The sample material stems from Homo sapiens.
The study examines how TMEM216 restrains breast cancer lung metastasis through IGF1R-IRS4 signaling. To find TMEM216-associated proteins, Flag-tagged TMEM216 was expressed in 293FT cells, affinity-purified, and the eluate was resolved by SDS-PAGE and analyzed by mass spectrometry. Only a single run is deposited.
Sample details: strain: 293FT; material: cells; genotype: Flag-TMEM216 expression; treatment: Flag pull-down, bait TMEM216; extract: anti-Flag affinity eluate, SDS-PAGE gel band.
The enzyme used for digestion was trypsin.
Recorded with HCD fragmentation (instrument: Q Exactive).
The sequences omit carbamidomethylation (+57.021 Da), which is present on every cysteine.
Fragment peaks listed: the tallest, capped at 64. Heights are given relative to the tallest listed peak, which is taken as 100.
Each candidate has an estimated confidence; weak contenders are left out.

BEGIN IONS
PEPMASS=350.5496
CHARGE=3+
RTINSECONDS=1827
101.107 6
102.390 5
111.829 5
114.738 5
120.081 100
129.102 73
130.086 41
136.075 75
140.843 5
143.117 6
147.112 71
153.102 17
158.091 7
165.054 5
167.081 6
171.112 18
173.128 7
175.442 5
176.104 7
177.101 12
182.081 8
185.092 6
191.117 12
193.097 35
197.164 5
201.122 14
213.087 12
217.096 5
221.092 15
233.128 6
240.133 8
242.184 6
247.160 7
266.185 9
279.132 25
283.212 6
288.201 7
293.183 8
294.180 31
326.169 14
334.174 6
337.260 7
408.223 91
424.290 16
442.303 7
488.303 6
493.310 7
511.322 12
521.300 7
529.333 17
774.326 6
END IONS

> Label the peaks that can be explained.
a(1)	101.107
Imm-F	120.081
y(1)-H2O	129.102
y(1)-NH3	130.086
int(LG-CO)	143.117
y(1)	147.112
int(LG)	171.112
int(LS-CO)	173.128
y(3)^2	176.104
int(LS)	201.122
b(2)	242.184
y(2)	294.180
y(3)-NH3	334.174
b(3)-H2O	337.260
y(4)	408.223
b(4)-H2O	424.290
b(4)	442.303
b(5)-H2O	511.322
b(5)	529.333

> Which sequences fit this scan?
KLLSSLGGFK
Est. probability: 99%

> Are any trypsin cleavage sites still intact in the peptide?
Missed after K1; count 1.

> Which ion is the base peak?
Peak m/z 120.081 -> Imm-F: the immonium ion of phenylalanine.